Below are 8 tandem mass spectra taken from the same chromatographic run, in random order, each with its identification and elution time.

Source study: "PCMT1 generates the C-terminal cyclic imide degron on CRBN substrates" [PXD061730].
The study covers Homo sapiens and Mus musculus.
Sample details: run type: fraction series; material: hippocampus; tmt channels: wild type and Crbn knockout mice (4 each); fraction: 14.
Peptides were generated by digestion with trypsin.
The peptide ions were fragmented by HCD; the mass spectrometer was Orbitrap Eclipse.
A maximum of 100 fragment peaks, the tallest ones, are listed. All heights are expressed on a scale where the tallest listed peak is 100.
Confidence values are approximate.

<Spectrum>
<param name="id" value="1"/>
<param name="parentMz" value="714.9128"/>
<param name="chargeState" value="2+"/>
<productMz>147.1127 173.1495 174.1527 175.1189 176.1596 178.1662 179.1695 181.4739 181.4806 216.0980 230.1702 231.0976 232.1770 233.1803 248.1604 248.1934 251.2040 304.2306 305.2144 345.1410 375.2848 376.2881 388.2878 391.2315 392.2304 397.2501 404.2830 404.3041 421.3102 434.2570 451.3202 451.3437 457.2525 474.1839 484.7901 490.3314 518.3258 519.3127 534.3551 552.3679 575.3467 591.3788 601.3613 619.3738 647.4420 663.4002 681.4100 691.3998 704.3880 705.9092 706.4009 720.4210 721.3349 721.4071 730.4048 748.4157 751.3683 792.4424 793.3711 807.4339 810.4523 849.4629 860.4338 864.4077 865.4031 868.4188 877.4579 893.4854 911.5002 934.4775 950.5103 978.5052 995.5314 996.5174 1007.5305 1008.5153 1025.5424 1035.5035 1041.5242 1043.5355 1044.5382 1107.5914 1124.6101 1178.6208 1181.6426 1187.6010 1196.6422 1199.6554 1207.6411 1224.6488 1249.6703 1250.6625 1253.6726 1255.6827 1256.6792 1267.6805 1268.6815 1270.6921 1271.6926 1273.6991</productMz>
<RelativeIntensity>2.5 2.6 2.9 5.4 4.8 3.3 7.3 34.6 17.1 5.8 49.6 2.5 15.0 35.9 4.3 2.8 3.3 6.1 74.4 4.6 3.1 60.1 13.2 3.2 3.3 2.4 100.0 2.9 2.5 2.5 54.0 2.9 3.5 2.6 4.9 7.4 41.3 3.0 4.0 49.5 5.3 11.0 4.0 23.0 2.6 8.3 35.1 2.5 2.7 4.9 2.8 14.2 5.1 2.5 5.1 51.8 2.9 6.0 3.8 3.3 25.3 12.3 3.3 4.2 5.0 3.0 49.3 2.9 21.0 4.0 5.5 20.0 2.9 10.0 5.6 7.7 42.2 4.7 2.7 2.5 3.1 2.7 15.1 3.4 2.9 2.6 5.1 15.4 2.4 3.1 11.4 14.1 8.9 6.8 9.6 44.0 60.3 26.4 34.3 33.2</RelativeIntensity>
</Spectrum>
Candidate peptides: {"(tmtpro)-VNTEETK(tmtpro)": "99%"}
Peak labels: b1 (404.2830) | intact tag (305.2144) | a1 (376.2881) | y1 (451.3202) | b4 (748.4157) | y2 (552.3679) | b5 (877.4579) | y6 (1025.5424) | b2 (518.3258) | y3 (681.4100) | y4 (810.4523) | b3 (619.3738) | y5 (911.5002) | b6 (978.5052) | a4 (720.4210) | a5 (849.4629) | a3 (591.3788) | y3-H2O (663.4002) | y6-NH3 (1008.5153) | a2 (490.3314) | y4-H2O (792.4424) | internal NT (216.0980) | y6-H2O (1007.5305) | a6 (950.5103) | b4-H2O (730.4048) | prec-H2O(2+) (705.9092) | internal NTE (345.1410) | b3-H2O (601.3613) | y2-H2O (534.3551) | b5-NH3 (860.4338) | y5-H2O (893.4854) | prec-NH3(2+) (706.4009) | internal NTEE (474.1839) | internal TE (231.0976)
RT (min): 62.6

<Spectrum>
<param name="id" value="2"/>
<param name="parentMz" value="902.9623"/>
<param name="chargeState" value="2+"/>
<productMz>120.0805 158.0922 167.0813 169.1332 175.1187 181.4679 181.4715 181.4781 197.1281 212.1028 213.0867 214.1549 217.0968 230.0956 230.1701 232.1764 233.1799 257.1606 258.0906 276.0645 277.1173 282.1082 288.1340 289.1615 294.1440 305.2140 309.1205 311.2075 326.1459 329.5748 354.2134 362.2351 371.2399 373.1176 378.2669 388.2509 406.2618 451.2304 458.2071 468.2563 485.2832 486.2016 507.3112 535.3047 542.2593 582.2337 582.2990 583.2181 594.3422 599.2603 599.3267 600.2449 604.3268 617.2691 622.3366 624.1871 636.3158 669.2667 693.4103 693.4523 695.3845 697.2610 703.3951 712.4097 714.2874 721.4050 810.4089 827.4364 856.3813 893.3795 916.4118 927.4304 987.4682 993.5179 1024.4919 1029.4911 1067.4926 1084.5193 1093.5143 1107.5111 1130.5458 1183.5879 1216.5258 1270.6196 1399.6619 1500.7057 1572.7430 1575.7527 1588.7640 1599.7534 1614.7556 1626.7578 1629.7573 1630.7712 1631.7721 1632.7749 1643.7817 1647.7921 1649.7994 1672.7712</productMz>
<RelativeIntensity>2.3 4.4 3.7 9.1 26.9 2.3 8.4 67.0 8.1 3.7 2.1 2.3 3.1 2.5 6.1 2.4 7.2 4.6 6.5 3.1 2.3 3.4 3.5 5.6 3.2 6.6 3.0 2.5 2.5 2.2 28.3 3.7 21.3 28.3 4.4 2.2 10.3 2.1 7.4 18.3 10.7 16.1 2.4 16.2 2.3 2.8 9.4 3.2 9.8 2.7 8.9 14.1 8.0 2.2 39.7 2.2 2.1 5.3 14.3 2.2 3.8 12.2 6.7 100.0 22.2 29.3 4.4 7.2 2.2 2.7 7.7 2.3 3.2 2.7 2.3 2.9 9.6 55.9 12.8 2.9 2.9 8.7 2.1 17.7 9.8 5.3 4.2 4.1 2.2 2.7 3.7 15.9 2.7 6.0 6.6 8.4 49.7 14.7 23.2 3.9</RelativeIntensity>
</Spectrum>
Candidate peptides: {"(tmtpro)-TESVPC(cam)DINNPVR": "99%"}
Peak labels: y6 (712.4097) | y9 (1084.5193) | b3 (622.3366) | b4 (721.4050) | internal PC(cam)D (373.1176) | y3-NH3 (354.2134) | y1 (175.1187) | internal PC(cam)DINN (714.2874) | y3 (371.2399) | y4-NH3 (468.2563) | y11 (1270.6196) | b2 (535.3047) | internal PC(cam)DI (486.2016) | a4 (693.4103) | internal PC(cam)DIN (600.2449) | b7 (1093.5143) | y4 (485.2832) | b1 (406.2618) | a3 (594.3422) | y12 (1399.6619) | y9-NH3 (1067.4926) | y5-NH3 (582.2990) | internal VP-CO (169.1332) | y5 (599.3267) | y10 (1183.5879) | internal VP (197.1281) | b3-H2O (604.3268) | y7 (827.4364) | b4-H2O (703.3951) | intact tag (305.2140) | internal PC(cam) (258.0906) | y2-NH3 (257.1606) | a1 (378.2669) | y7-NH3 (810.4089) | y1-NH3 (158.0922) | y6-NH3 (695.3845) | internal NP (212.1028) | y8 (987.4682) | internal C(cam)D (276.0645) | internal PC(cam)-CO (230.0956) | internal NNP (326.1459) | a2 (507.3112)
RT (min): 81.6

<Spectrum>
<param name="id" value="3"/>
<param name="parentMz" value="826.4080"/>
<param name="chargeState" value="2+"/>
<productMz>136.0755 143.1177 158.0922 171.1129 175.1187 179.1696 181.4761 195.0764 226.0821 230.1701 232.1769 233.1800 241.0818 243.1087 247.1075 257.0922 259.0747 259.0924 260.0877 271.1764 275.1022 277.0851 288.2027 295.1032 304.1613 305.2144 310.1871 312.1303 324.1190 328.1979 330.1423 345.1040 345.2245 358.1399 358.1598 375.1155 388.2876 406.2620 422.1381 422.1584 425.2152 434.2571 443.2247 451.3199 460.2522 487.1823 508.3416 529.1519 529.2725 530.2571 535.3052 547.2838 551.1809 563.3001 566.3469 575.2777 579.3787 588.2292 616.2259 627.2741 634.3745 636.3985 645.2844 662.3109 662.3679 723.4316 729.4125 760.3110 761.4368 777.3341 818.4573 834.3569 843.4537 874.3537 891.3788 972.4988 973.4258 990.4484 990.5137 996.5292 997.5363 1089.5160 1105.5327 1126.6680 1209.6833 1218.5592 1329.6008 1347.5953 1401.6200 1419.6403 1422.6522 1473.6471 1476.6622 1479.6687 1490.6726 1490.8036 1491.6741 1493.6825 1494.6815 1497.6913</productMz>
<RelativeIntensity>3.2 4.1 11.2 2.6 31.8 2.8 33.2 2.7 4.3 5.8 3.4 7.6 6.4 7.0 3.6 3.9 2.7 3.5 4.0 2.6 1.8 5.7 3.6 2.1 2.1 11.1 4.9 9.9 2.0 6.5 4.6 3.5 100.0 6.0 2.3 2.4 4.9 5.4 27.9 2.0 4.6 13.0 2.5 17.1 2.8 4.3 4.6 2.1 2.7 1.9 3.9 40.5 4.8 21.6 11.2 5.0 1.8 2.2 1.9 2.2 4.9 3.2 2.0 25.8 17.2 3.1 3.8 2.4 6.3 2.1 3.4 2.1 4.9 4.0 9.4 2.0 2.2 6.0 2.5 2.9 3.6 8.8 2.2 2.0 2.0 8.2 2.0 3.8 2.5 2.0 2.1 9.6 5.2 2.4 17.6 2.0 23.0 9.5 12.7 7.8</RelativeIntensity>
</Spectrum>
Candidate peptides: {"(tmtpro)-EEVVGGDDSDGLR": "99%"}
Peak labels: y3 (345.2245) | y5 (547.2838) | y1 (175.1187) | y6 (662.3109) | b2 (563.3001) | b3 (662.3679) | b1 (434.2571) | y1-NH3 (158.0922) | intact tag (305.2144) | y9 (891.3788) | y11 (1089.5160) | y12 (1218.5592) | y3-NH3 (328.1979) | b4 (761.4368) | y10 (990.4484) | a1 (406.2620) | a3 (634.3745) | internal GL-CO (143.1177) | internal SDG (260.0877) | y9-NH3 (874.3537) | a2 (535.3052) | y2 (288.2027) | internal GGDD (345.1040) | b5 (818.4573) | y4 (460.2522) | y5-H2O (529.2725) | y2-NH3 (271.1764) | internal GL (171.1129) | y4-NH3 (443.2247) | b7 (990.5137) | internal GDDS (375.1155) | y7-NH3 (760.3110) | y10-NH3 (973.4258) | b8 (1105.5327) | y7 (777.3341) | y8 (834.3569) | b7-H2O (972.4988) | y6-NH3 (645.2844) | y5-NH3 (530.2571)
RT (min): 71.6

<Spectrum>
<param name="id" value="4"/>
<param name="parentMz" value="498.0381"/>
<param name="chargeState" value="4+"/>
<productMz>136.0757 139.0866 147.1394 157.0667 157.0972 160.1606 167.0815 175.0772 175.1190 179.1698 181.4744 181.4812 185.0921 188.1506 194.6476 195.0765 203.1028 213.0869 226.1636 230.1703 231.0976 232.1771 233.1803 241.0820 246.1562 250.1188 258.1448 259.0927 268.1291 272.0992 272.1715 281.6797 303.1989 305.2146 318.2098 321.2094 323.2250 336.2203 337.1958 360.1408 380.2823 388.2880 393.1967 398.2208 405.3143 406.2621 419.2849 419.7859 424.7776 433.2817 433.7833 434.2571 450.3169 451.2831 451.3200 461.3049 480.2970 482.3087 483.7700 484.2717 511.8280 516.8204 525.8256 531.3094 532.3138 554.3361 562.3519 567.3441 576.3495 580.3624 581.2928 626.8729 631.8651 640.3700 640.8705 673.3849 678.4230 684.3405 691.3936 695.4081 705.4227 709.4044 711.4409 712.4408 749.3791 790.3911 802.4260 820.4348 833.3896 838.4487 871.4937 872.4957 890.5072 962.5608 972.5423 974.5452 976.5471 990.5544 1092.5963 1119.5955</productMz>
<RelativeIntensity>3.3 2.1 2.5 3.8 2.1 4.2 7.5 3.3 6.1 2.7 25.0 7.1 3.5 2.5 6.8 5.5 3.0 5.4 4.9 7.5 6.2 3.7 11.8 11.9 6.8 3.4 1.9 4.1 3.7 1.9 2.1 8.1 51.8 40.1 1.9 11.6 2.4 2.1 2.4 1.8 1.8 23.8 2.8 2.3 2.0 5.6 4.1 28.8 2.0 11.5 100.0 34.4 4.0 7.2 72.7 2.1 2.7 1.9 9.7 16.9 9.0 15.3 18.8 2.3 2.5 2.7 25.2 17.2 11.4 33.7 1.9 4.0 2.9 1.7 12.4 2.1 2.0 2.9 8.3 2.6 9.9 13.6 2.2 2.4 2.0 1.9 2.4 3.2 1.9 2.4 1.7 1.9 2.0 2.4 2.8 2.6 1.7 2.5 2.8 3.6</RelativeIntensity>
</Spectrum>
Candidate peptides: {"(tmtpro)-EK(tmtpro)PSTEEEK(tmtpro)": "99%"}
Peak labels: b2(2+) (433.7833) | y1 (451.3200) | intact tag (305.2146) | b1 (434.2571) | y2 (580.3624) | y2-H2O (562.3519) | b4(2+) (525.8256) | b5-H2O(2+) (567.3441) | b4-H2O(2+) (516.8204) | y3 (709.4044) | b6(2+) (640.8705) | internal EE-H2O (241.0820) | b5(2+) (576.3495) | y3-H2O (691.3936) | y2-H2O(2+) (281.6797) | internal PS-H2O (167.0815) | internal TE (231.0976) | a1 (406.2621) | internal TE-H2O (213.0869) | y1(2+) (226.1636) | internal EE (259.0927) | internal PS (185.0921) | y4-H2O (820.4348) | internal TE-CO (203.1028) | b6-H2O(2+) (631.8651) | y4 (838.4487) | internal PS-CO (157.0972) | b2-H2O(2+) (424.7776) | b3(2+) (482.3087) | internal TEE (360.1408)
RT (min): 71.0

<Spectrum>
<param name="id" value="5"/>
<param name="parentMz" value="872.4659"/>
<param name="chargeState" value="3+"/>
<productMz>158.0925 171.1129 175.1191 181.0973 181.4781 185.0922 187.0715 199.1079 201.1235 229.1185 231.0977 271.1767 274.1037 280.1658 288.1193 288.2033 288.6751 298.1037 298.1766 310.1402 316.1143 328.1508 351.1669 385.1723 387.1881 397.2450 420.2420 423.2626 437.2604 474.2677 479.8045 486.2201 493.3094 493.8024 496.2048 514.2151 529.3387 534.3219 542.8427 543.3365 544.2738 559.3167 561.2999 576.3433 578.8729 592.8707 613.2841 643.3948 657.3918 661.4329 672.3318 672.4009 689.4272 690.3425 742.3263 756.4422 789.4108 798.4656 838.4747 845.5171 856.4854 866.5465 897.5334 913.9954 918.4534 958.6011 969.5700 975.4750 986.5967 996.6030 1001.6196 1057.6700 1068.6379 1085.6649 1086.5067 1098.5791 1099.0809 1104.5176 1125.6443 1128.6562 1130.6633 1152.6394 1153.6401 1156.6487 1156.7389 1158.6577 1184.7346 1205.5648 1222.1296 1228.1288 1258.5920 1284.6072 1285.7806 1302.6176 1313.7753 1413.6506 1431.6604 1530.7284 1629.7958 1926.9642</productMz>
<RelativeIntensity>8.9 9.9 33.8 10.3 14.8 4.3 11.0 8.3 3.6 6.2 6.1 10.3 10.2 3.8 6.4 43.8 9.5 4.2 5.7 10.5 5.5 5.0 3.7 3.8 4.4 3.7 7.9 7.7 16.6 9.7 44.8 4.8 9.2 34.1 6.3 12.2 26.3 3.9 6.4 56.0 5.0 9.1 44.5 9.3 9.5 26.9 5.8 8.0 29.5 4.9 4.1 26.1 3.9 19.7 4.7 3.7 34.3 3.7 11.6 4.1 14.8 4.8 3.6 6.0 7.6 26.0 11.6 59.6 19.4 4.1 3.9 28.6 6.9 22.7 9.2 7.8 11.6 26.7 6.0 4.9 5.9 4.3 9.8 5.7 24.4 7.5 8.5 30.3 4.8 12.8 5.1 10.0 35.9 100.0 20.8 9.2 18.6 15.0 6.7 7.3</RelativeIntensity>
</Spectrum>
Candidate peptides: {"(tmtpro)-DRLPSIVVEPTEGEVESGELR": "99%"}
Peak labels: y12 (1302.6176) | y9 (975.4750) | b7(2+) (543.3365) | y5 (561.2999) | y2 (288.2033) | a9 (1285.7806) | y7 (789.4108) | b6(2+) (493.8024) | y1 (175.1191) | y11 (1205.5648) | b9(2+) (657.3918) | a7 (1057.6700) | b8(2+) (592.8707) | y10 (1104.5176) | b3-NH3 (672.4009) | a6 (958.6011) | a8 (1156.7389) | b7 (1085.6649) | b9 (1313.7753) | y6 (690.3425) | b6 (986.5967) | y13 (1431.6604) | b5(2+) (437.2604) | y14 (1530.7284) | b5-NH3 (856.4854) | internal PTEGE (514.2151) | b6-NH3 (969.5700) | y20(2+) 13C (1099.0809) | internal EG (187.0715) | internal EPT-H2O (310.1402) | y2-NH3 (271.1767) | internal PT-H2O (181.0973) | internal ESG (274.1037) | y12-H2O (1284.6072) | internal PT-CO (171.1129) | y4 (474.2677) | b2(2+) (288.6751) | b2 (576.3433) | y10-H2O (1086.5067) | y13-H2O (1413.6506) | b2-NH3 (559.3167) | y1-NH3 (158.0925) | b8 (1184.7346) | internal PT (199.1079) | b1 (420.2420) | y20(2+) (1098.5791) | y8 (918.4534) | y18 (1926.9642) | b7-NH3 (1068.6379) | y15 (1629.7958) | internal TEG (288.1193) | internal VE (229.1185) | internal TE (231.0977) | b14(2+) (913.9954) | internal PTEGEV (613.2841) | internal LPS (298.1766) | internal EGE (316.1143) | internal EPT (328.1508) | y5-NH3 (544.2738) | a3 (661.4329) | internal SGEL (387.1881) | internal PS (185.0922) | internal EGE-H2O (298.1037) | y6-H2O (672.3318) | b3 (689.4272) | internal LPS-H2O (280.1658) | internal PTEG (385.1723) | internal PSIV (397.2450) | b11(2+) (756.4422) | internal SI (201.1235)
RT (min): 114.3

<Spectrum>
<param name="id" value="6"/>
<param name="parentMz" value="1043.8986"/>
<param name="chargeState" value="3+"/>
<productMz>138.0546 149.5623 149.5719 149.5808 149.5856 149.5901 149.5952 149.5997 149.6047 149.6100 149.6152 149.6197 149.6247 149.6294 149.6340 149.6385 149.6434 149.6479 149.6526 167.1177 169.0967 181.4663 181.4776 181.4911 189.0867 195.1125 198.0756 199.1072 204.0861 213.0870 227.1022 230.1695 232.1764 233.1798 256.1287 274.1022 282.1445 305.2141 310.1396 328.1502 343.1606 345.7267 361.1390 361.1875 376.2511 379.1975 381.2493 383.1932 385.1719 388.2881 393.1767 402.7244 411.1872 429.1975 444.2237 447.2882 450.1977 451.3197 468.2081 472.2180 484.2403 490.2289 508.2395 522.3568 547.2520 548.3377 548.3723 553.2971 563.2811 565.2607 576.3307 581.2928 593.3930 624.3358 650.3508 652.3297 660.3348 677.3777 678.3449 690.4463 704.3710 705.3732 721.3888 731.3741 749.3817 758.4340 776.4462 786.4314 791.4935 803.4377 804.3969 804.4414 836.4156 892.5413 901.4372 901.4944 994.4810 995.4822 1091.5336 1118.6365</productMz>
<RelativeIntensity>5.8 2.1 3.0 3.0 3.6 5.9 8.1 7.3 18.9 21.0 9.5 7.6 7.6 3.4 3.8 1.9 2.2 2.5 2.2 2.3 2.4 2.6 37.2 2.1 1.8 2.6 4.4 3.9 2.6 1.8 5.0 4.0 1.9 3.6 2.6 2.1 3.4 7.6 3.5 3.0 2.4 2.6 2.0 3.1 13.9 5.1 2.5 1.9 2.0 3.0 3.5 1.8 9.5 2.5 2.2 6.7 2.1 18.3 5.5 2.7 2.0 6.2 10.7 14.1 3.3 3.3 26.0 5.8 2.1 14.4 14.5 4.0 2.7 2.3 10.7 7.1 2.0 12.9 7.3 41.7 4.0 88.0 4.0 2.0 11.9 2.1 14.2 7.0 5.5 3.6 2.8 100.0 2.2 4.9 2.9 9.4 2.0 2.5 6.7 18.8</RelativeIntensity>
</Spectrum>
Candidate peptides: {"(tmtpro)-AAEEVPPPSEGLASTATVPETTPAAK(tmtpro)": "99%"}
Peak labels: b5 (804.4414) | b4 (705.3732) | y4 (690.4463) | y8 (1118.6365) | y1 (451.3197) | b3 (576.3307) | internal PPPSEG (565.2607) | a5 (776.4462) | y2 (522.3568) | b1 (376.2511) | a4 (677.3777) | internal PPPSE (508.2395) | internal PPSE (411.1872) | b6 (901.4944) | intact tag (305.2141) | b5-H2O (786.4314) | b2 (447.2882) | internal PPSEG (468.2081) | y5 (791.4935) | internal PPPS (379.1975) | internal PE (227.1022) | y6 (892.5413) | internal PPSEGL (581.2928) | internal TP (199.1072) | internal PET-H2O (310.1396) | internal PPS (282.1445) | a3 (548.3377) | internal PET (328.1502) | y3 (593.3930) | internal PP (195.1125) | y4(2+) (345.7267) | internal AEEV (429.1975) | internal PA (169.0967) | internal PP-CO (167.1177) | internal SEG (274.1022) | internal PSEGL (484.2403) | internal ST (189.0867)
RT (min): 106.3

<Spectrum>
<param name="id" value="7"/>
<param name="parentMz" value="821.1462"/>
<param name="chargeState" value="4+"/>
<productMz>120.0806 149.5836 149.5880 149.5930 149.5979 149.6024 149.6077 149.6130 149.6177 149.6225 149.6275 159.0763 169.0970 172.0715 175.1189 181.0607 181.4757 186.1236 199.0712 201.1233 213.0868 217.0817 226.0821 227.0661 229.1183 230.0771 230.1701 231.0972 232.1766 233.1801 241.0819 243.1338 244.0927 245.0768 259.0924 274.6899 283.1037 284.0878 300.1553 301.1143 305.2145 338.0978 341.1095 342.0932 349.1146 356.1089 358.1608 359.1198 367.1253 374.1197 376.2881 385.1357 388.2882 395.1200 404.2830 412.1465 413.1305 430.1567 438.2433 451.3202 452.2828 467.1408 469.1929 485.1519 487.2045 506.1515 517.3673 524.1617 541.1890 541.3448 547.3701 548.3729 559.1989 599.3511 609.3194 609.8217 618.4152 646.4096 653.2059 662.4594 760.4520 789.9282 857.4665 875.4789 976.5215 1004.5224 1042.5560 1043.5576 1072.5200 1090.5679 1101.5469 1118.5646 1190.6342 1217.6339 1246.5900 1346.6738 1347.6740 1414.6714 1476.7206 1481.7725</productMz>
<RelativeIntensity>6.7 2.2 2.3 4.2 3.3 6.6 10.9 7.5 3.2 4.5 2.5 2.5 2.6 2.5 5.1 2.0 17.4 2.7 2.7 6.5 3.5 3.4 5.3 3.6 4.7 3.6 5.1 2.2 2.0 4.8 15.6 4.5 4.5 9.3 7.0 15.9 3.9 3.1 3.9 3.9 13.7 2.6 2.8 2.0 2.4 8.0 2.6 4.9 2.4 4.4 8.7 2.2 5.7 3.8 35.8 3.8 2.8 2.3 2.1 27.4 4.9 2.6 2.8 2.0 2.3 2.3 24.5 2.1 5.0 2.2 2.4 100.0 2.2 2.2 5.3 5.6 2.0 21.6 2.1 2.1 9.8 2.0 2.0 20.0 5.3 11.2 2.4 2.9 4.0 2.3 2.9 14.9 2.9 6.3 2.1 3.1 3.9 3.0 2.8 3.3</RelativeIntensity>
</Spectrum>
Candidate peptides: {"(tmtpro)-VLENDENVEEGNEEEDLEEDVPK(tmtpro)": "99%"}
Peak labels: y2 (548.3729) | b1 (404.2830) | y1 (451.3202) | b2 (517.3673) | b3 (646.4096) | b5 (875.4789) | y2(2+) (274.6899) | internal EE-H2O (241.0819) | b7 (1118.5646) | intact tag (305.2145) | b6 (1004.5224) | b4 (760.4520) | internal DE (245.0768) | a1 (376.2881) | internal EED-H2O (356.1089) | internal EE (259.0924) | internal VE-CO (201.1233) | b8 (1217.6339) | internal EN-H2O (226.0821) | a6 (976.5215) | internal END (359.1198) | internal VE (229.1183) | internal LE (243.1338) | internal EN (244.0927) | internal EED (374.1197) | internal EGN-H2O (283.1037) | b9 13C (1347.6740) | internal EGN (301.1143) | internal DE-H2O (227.0661) | internal ND (230.0771) | internal DE-CO (217.0817) | b9 (1346.6738) | b7-NH3 (1101.5469) | internal END-H2O (341.1095) | internal VEE (358.1608) | internal GN (172.0715) | internal EEDL (487.2045) | a7 (1090.5679) | internal EEGN (430.1567) | internal EE-CO (231.0972) | a3 (618.4152) | b5-H2O (857.4665)
RT (min): 113.9

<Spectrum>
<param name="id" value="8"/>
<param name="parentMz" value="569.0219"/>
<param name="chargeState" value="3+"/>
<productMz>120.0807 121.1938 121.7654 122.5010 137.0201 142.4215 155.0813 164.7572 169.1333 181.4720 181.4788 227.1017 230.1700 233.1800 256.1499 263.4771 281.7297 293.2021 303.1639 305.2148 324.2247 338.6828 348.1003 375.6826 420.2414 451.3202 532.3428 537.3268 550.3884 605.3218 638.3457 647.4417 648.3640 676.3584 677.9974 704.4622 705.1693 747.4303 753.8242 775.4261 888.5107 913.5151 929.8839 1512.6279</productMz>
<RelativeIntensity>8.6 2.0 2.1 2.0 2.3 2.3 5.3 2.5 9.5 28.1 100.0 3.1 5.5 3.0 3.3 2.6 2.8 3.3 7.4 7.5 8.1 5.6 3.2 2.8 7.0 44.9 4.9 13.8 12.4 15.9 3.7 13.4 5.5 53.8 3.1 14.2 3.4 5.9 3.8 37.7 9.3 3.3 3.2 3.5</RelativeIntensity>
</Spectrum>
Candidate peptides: {"(tmtpro)-DQGAVLLGPVK(tmtpro)": "99%"}
Peak labels: b4 (676.3584) | y1 (451.3202) | b5 (775.4261) | b3 (605.3218) | y4 (704.4622) | y3 (647.4417) | y2 (550.3884) | b6 (888.5107) | y3(2+) (324.2247) | intact tag (305.2148) | b1 (420.2414) | a5 (747.4303) | a4 (648.3640) | internal GP (155.0813)
RT (min): 171.6